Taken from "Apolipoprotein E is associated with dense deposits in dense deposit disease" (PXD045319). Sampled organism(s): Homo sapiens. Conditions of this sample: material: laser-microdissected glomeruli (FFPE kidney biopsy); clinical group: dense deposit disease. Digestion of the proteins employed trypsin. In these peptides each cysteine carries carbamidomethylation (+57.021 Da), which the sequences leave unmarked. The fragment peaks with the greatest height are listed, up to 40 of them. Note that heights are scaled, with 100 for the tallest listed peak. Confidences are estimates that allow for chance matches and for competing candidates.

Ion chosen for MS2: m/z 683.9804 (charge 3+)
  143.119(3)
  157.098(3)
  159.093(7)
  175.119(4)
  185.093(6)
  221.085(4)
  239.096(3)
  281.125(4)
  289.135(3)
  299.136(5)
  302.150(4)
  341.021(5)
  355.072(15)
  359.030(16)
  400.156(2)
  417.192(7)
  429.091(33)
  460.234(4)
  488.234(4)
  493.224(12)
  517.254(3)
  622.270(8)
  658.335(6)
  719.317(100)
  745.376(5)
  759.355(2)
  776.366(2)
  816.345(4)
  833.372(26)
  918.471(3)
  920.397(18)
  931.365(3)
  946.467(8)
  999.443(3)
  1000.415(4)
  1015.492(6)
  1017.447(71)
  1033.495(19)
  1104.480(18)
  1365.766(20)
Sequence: CKPGFWGLSPSNPEGCTR
Assignment confidence: very strong, 99%
Mods: only the fixed ones
Molecular formula: C88H132N26O27S2
Monoisotopic mass: 2048.9197 Da
Mass error: -0.1 ppm
Share of listed intensity explained: 76%
Bonds covered: 10 of 17
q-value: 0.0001
Organism: Homo sapiens
Precursor neutral mass: 2048.919 Da
Peaks accounted for: 175.119 is y1 +R | 493.224 is y4 +GCT | 622.270 is y5 +E | 719.317 is y6 +P | 920.397 is y8 +SN | 1017.447 is y9 +P | 1104.480 is y10 +S | 289.135 is b2 +CK | 776.366 is b6 | 833.372 is b7 +G | 417.192 is b7(2+) | 946.467 is b8 +L | 1033.495 is b9 +S | 517.254 is b9(2+) | 999.443 is y9-18 | 1000.415 is y9-17 | 816.345 is b7-17 | 1015.492 is b9-18 | 918.471 is a8 | 157.098 is SP-28 internal | 185.093 is SP internal | 281.125 is PSN-18 internal | 299.136 is PSN internal | 302.150 is PGF internal | 488.234 is PGFW internal | 658.335 is PGFWGL internal | 159.093 is W immonium